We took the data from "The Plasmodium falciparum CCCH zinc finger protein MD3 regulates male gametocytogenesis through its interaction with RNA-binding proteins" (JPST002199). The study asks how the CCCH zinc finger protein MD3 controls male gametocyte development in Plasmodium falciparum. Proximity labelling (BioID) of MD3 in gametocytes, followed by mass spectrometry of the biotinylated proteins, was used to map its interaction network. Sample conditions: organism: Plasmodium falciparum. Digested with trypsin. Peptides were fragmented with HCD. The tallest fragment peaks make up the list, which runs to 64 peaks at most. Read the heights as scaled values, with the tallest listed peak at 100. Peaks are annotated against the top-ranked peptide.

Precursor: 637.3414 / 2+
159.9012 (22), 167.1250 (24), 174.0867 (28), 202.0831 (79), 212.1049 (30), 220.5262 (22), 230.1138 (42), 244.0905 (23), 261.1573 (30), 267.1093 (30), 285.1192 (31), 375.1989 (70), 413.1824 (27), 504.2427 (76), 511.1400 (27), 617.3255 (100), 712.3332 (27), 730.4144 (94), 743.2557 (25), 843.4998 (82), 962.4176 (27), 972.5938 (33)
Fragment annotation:
174.0867: a2
202.0831: b2
212.1049: int(TQ-H2O)
230.1138: int(TQ)
261.1573: y2
285.1192: b3-H2O
375.1989: y3
413.1824: b4-H2O
504.2427: y4
617.3255: y5
730.4144: y6
843.4998: y7
Best candidate: NSTQIIIENNK
How sure: 0.99
PTMs: none | Precursor mass error: +0.7 ppm | Bonds covered: 7 of 10 | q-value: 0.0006 | Neutral mass: 1272.668 Da